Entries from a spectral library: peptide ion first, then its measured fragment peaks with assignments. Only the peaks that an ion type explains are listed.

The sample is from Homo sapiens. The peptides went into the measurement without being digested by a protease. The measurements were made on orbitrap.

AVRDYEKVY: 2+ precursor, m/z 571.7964
84.045	4	immonium E-H2O
84.081	47	immonium K-NH3
101.107	2	immonium K
102.055	6	immonium E
136.076	29	immonium Y
171.114	2	b2
182.081	24	y1
281.149	11	y2
409.250	2	y3
422.721	2	b7-H2O(2+)
425.210	2	b4-NH3
442.242	8	b4
605.301	11	b5
706.348	10	a6
734.345	95	b6
862.440	90	b7
933.516	33	a8
943.501	50	b8-H2O
961.503	100	b8
1142.583	27	precursor
Match confidence: 99%

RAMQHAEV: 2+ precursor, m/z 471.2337
72.081	4	immonium V
84.045	3	immonium E-H2O
102.055	1	immonium E
110.071	32	immonium H
173.092	5	AE-CO internal
201.087	10	AE internal
209.104	3	HA internal
229.118	9	y2-H2O
304.143	3	b5-NH3(2+)
359.186	2	b3
404.183	1	b7-NH3(2+)
455.227	1	y4
459.248	4	a4
487.243	40	b4
596.311	39	a5
607.280	1	b5-NH3
624.301	100	b5
667.348	12	a6
695.340	46	b6
796.388	9	a7
824.383	38	b7
941.459	21	precursor
Match confidence: 98%

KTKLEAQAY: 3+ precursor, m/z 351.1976
84.045	21	immonium E-H2O
84.082	24	immonium K-NH3
86.097	18	immonium L/I
101.071	7	immonium Q
102.055	13	immonium E
136.076	100	immonium Y
182.081	28	y1
336.206	6	b6(2+)
582.358	4	b5-H2O
600.375	1	b5
653.397	4	b6-H2O
671.405	5	b6
782.442	5	b7-NH3
799.468	1	b7
Match confidence: 98%

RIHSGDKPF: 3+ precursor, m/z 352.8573
84.081	30	immonium K-NH3
86.097	22	immonium L/I
110.071	100	immonium H
112.088	6	immonium R-NH3
120.081	25	immonium F
166.086	3	y1
242.197	11	a2
263.139	20	y2
270.192	18	b2
324.665	4	b6-H2O(2+)
333.670	6	b6(2+)
379.256	34	a3
388.712	9	b7-H2O(2+)
397.718	5	b7(2+)
407.253	31	b3
446.244	2	b8(2+)
506.255	2	y4
563.282	3	y5
648.320	2	b6-H2O
666.329	17	b6
Match confidence: 99%

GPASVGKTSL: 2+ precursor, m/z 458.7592
70.066	100	immonium P
72.081	10	immonium V
74.061	6	immonium T
84.081	10	immonium K-NH3
86.097	29	immonium L/I
127.087	56	a2
131.082	2	AS-CO internal
132.102	12	y1
141.102	53	PA-CO internal
155.081	68	b2
159.076	3	AS internal
159.113	3	SV-CO internal
169.097	25	PA internal
186.123	30	GK internal
187.107	2	SV internal
189.087	5	TS internal
198.123	5	a3
208.108	2	b3-H2O
219.134	5	y2
226.118	19	b3
256.131	2	PAS internal
269.161	2	GKT-H2O internal
285.155	4	a4
285.191	5	VGK internal
287.171	5	GKT internal
295.139	8	b4-H2O
313.149	6	b4
315.166	2	ASVG internal
320.180	4	y3
372.224	4	SVGK internal
386.241	4	VGKT internal
393.209	2	b9(2+)
448.275	4	y4
487.288	5	y5-H2O
505.298	37	y5
604.365	14	y6
691.396	29	y7
744.424	2	y8-H2O
762.431	22	y8
785.415	1	b9
841.475	7	y9-H2O
916.502	10	precursor
Match confidence: 99%